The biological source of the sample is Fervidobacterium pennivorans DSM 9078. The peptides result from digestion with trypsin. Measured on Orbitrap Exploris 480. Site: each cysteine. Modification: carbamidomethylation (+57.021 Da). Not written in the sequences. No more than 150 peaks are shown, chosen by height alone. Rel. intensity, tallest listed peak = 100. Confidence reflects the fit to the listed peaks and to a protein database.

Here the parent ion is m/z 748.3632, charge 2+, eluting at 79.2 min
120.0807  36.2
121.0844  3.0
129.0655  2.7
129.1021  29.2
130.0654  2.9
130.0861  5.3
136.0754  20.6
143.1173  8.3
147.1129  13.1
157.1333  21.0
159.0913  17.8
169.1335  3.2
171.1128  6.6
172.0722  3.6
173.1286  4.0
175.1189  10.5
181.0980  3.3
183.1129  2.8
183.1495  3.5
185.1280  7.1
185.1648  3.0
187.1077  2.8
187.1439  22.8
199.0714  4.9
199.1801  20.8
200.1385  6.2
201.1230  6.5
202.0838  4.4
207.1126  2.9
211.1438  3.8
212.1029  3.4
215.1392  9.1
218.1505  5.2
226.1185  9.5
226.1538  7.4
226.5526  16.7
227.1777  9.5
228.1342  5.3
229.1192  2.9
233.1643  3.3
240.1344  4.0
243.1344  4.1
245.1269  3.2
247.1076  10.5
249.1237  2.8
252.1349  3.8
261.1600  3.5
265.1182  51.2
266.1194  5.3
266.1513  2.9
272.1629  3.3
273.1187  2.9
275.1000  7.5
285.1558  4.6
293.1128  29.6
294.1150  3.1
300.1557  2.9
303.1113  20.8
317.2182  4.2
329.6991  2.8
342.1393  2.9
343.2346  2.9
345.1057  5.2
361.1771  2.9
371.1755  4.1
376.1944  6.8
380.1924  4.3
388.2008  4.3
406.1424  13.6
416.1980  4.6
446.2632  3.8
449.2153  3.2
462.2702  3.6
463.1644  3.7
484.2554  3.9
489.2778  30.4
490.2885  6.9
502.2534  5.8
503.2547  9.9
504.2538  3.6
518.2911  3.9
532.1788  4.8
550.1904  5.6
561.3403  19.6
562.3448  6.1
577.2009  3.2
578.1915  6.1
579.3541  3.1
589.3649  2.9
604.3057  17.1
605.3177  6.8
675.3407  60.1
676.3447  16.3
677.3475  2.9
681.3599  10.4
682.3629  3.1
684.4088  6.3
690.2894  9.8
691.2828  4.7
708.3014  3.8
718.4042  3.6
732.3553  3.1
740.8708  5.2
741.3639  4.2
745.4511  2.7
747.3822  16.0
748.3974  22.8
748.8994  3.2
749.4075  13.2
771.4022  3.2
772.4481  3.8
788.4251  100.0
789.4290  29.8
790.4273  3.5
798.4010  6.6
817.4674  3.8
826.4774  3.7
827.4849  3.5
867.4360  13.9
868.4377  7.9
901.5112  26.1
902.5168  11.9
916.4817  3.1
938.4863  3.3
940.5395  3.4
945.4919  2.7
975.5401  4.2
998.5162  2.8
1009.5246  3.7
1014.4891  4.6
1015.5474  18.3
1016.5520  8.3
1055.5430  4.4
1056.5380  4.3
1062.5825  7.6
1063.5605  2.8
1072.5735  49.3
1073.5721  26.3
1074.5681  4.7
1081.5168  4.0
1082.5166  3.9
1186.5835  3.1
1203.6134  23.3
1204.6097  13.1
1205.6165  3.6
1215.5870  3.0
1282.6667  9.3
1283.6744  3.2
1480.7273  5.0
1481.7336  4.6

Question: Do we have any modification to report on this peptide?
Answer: Nope.

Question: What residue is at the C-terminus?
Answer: Arginine (R).

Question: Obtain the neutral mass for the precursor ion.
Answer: 1494.712 Da, which is the difference m/z − 1.00728 multiplied by 2.

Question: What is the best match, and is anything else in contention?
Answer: EYMGNIIADLNSR
Probability correct: 99%
Other contenders: none close

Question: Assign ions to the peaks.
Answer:
- 175.12: y1
- 376.19: y3
- 489.28: y4
- 604.31: y5
- 675.34: y6
- 788.43: y7
- 901.51: y8
- 1015.55: y9
- 1072.57: y10
- 1203.61: y11
- 293.11: b2
- 708.30: b6
- 245.13: y2-NH3
- 771.40: y7-NH3
- 998.52: y9-NH3
- 1055.54: y10-NH3
- 1186.58: y11-NH3
- 275.10: b2-H2O
- 406.14: b3-H2O
- 463.16: b4-H2O
- 577.20: b5-H2O
- 578.19: b5-NH3
- 690.29: b6-H2O
- 265.12: a2
- 157.13: internal-IA-CO
- 172.07: internal-GN
- 185.13: internal-IA
- 200.14: internal-NI-CO
- 201.12: internal-DL-CO
- 202.08: internal-NS
- 228.13: internal-NI
- 229.12: internal-DL
- 285.16: internal-GNI
- 300.16: internal-IAD
- 303.11: internal-MGN
- 416.20: internal-MGNI
- 136.08: imm(Y)
- 266.12: a2 isotope
- 294.12: b2 isotope
- 676.34: y6 isotope
- 677.35: y6 2nd isotope
- 789.43: y7 isotope
- 790.43: y7 2nd isotope
- 902.52: y8 isotope
- 1016.55: y9 isotope
- 1056.54: y10-NH3 isotope
- 1073.57: y10 isotope
- 1074.57: y10 2nd isotope
- 1204.61: y11 isotope
- 1205.62: y11 2nd isotope